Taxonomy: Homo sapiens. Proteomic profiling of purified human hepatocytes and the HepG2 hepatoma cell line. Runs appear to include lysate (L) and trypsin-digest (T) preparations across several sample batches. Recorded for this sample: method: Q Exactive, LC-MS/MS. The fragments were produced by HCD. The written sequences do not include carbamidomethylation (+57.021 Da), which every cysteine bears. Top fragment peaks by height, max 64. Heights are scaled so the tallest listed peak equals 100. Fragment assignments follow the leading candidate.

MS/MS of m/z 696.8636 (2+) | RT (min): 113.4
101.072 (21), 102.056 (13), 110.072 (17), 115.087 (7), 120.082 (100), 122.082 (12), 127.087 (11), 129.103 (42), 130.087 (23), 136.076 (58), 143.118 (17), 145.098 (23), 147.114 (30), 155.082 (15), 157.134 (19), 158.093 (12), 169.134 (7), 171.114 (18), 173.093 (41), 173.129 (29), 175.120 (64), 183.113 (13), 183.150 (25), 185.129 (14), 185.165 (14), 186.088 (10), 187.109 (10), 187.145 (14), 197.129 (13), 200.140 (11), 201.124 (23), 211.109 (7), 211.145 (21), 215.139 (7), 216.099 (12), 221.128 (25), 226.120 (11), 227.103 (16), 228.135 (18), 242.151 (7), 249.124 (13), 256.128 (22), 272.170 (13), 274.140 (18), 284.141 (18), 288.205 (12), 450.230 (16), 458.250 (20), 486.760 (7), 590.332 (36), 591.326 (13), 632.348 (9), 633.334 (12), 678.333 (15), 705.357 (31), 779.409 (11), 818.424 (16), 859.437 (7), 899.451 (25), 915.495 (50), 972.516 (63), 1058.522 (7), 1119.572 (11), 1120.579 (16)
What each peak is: 175.120: y1+ +R, 590.332: y5+, 705.357: y6+ +D, 915.495: y8+ +PL, 458.250: y8++, 972.516: y9+ +G, 486.760: y9++, 1119.572: y10+ +F, 173.093: b2+ +TA, 274.140: b3+ +T, 158.093: y1-NH3+, 155.082: b2-H2O+, 256.128: b3-H2O+, 145.098: a2+, 173.129: int SL-CO, 183.113: int SL-H2O, 183.150: int PL-CO, 200.140: int LN-CO, 201.124: int SL, 211.145: int PL, 216.099: int NT, 221.128: int TF-CO, 228.135: int LN, 249.124: int TF, 120.082: imm F
Match: TATFGPLDSLNTR
Confidence in the match: secure
Modified residues: none | Mass error: +5.9 ppm | Matched intensity: 54% | Bond coverage: 7 of 12 | Protein: Pyruvate carboxylase, mitochondrial (PC, P11498) | Location: 1024-1036 | Species: Homo sapiens | Measured neutral mass: 1391.713 Da | Stretches of unproven order: T1-A2, P6-L7, S9-T12